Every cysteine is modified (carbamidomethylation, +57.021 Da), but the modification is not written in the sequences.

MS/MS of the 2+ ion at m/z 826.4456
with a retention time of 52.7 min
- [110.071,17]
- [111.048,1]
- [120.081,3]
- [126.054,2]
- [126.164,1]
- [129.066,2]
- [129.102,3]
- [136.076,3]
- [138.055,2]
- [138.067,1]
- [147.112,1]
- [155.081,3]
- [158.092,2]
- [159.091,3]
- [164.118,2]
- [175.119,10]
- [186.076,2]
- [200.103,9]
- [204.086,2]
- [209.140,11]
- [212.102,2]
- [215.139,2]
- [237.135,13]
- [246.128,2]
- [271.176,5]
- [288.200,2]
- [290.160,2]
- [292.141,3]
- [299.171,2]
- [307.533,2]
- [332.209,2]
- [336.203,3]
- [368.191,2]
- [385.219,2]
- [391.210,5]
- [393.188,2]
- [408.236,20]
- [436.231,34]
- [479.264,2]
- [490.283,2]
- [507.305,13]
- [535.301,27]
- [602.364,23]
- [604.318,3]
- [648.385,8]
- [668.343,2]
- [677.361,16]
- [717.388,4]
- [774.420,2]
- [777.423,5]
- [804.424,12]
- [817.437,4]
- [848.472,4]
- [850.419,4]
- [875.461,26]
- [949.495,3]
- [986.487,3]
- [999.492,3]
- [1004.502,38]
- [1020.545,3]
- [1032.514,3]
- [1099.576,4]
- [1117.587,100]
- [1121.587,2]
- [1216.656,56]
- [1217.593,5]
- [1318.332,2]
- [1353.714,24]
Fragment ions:
- 175.119: y1
- 288.200: y2
- 602.364: y5
- 717.388: y6
- 804.424: y7
- 875.461: y8
- 1004.502: y9
- 1117.587: y10
- 1216.656: y11
- 1353.714: y12
- 677.361: y12(2+)
- 129.066: b2
- 200.103: b3
- 299.171: b4
- 436.231: b5
- 535.301: b6
- 648.385: b7
- 777.423: b8
- 848.472: b9
- 158.092: y1-17
- 271.176: y2-17
- 385.219: y3-17
- 986.487: y9-18
- 1099.576: y10-18
- 1032.514: b11-18
- 408.236: a5
- 507.305: a6
- 817.437: precursor-18(2+)
- 209.140: VH-28 internal
- 237.135: VH internal
- 336.203: VHV internal
- 479.264: HVLE internal
- 110.071: imm H
Interpretation: AGAVHVLEASDTVNIR
Reliability: 0.99
PTMs: none; Formula: C70H118N22O24; Calculated monoisotopic mass: 1650.8689 Da; Error: +4.7 ppm; Share of listed intensity explained: 86%; Cleavages seen: 12 of 15; Neutral mass: 1650.877 Da; Residues the ladder does not order: A1-G2, T12-N14

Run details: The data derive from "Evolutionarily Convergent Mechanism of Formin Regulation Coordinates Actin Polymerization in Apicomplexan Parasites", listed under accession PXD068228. Sample organism: Toxoplasma gondii ME49. The sample: strain: ME49; extract: in-gel tryptic digest. Digest: trypsin. The peptides were measured on Orbitrap Eclipse.